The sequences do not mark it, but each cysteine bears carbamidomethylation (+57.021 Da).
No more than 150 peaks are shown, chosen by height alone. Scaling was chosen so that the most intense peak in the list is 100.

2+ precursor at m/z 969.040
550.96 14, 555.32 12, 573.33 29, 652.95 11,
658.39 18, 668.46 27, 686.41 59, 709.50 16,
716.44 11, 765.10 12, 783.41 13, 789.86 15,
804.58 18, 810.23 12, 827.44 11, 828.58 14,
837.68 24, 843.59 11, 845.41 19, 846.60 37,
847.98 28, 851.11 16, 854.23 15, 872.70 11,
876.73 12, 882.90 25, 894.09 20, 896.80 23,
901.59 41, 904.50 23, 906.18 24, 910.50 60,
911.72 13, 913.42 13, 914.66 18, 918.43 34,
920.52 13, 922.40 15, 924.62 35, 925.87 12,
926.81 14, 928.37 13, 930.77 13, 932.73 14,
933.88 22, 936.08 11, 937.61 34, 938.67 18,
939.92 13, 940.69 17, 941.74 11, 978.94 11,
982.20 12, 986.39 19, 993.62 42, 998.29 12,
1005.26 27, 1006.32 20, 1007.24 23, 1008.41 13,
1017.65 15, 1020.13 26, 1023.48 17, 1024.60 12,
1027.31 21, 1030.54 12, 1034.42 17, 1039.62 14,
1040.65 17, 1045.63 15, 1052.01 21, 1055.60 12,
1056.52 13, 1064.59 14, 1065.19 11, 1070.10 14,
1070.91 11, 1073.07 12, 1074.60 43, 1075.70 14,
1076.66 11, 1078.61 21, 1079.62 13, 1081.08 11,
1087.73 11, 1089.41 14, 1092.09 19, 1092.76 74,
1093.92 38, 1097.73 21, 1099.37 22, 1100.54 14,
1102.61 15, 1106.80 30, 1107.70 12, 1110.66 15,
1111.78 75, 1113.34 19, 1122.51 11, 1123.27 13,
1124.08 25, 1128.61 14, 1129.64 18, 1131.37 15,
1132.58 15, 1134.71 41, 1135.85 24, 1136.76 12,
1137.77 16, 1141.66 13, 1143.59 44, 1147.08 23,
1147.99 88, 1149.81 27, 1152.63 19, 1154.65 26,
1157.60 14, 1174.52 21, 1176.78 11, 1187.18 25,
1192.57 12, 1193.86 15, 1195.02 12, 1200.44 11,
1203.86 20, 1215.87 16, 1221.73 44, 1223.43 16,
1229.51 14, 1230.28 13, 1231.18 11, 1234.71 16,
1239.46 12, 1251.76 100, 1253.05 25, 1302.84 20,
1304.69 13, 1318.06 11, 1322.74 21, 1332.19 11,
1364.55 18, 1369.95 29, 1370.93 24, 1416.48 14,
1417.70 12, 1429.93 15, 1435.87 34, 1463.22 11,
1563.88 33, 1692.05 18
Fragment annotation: [(716.44, "y6"), (845.41, "y7"), (1154.65, "y10"), (1251.76, "y11"), (573.33, "b5"), (686.41, "b6"), (783.41, "b7"), (993.62, "b9"), (1092.76, "b10"), (1221.73, "b11"), (1322.74, "b12"), (1435.87, "b13"), (1563.88, "b14"), (1692.05, "b15"), (846.60, "b15^2"), (910.50, "b16^2"), (827.44, "y7-18"), (1039.62, "y9-18"), (555.32, "b5-18"), (668.46, "b6-18"), (658.39, "a6"), (1093.92, "b10 13C")]
Proposed peptides:
1. EISSRLPPIVETLQQQV | confident
Modifications: none | Monoisotopic mass: 1936.0629 Da | Explained intensity: 24% | Source protein: NAD-dependent malic enzyme (mae2, P40375) | Protein's organism: Schizosaccharomyces pombe | Peptide ends: one end was not made by the enzyme

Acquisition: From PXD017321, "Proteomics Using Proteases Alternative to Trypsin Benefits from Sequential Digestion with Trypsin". The sample was prepared from Schizosaccharomyces pombe OY26. The sample: strain: oy26; material: whole cell lysate; extract: in-gel digest with AspN. Cleavage enzyme: Asp-N. Instrument = LTQ Orbitrap Elite; fragmentation = CID. Fragments were measured at unit resolution, so match them within 0.5 m/z.